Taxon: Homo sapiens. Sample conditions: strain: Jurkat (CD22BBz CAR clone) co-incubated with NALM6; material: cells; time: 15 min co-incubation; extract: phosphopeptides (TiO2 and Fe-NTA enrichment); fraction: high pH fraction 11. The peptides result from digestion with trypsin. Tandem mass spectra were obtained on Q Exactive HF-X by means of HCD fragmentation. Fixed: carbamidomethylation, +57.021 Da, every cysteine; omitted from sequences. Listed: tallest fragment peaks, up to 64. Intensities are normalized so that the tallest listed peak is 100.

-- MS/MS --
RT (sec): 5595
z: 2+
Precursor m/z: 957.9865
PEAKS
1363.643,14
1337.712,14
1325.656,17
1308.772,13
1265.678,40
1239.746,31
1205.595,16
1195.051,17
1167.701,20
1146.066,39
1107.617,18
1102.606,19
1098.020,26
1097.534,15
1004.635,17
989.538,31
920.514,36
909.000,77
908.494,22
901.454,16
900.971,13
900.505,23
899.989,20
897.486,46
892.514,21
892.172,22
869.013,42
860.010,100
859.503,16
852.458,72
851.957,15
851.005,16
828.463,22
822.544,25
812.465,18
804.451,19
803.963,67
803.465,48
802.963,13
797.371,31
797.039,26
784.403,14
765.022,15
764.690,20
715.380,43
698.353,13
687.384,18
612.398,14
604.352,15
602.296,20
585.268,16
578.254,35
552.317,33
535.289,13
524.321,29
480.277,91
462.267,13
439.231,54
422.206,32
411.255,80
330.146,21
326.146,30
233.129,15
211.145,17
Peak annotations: b2+ (211.145), internal PGGN (326.146), y3+ (411.255), b5-NH3+ (422.206), b5+ (439.231), y4-H3PO4+ (480.277), a6+ (524.321), b6-NH3+ (535.289), b6+ (552.317), y4+ (578.254), internal PGGNIY (602.296), y5-H3PO4+ (612.398), a7+ (687.384), b7-NH3+ (698.353), b7+ (715.380), y7-H3PO4+ (822.544), b8+ (828.463), y15-H3PO4++ (852.458), b9-H3PO4+ (897.486), y15++ (901.454), p-H3PO4++ (909.000), y7+ (920.514), y8-H3PO4+ (989.538), y9-H3PO4+ (1102.606), b11-H3PO4+ (1107.617), b11+ (1205.595), b12-H3PO4+ (1239.746), y10-H3PO4+ (1265.678), b12+ (1337.712), y10+ (1363.643)
Sequences that fit:
1. IPGGNIYIS[+79.9663]PLK[+4.0251]S[+79.9663]PYK[+4.0251]	almost certain, 99%
Modified residues: phosphorylation on S9, a SILAC label on K12, phosphorylation on S13 and a SILAC label on K16
Formula: C83H125[2H]8N19O28P2
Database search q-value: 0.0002
Protein: Retinoblastoma-associated protein (RB1, P06400)